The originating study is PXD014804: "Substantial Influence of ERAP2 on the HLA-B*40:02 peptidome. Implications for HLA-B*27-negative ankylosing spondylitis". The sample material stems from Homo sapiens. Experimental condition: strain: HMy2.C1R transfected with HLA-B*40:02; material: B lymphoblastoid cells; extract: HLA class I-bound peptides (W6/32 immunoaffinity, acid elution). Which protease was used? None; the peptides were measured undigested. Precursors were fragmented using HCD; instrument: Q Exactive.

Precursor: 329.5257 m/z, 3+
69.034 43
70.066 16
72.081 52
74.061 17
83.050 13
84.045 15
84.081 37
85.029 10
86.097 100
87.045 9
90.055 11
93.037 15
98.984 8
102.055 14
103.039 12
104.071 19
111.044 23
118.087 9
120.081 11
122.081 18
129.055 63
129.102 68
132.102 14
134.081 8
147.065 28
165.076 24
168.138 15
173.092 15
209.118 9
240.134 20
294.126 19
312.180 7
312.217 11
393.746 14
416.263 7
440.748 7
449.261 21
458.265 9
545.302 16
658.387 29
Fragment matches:
ion	m/z
y(1)	132.102
y(3)	416.263
y(4)	545.302
y(5)	658.387
y(6)^2	393.746
y(7)^2	458.265
y(7)-H2O^2	449.261
a(2)	173.092
imm E-H2O	84.045
imm K-NH3	84.081
imm L/I	86.097
imm E	102.055
Sequences that fit:
1. AEKLERQL	99%
Modified residues: none
Elemental formula: C42H75N13O14
Monoisotopic mass: 985.5556 Da
Matched intensity: 34%
Bond coverage: 6 of 7
Taxon: Homo sapiens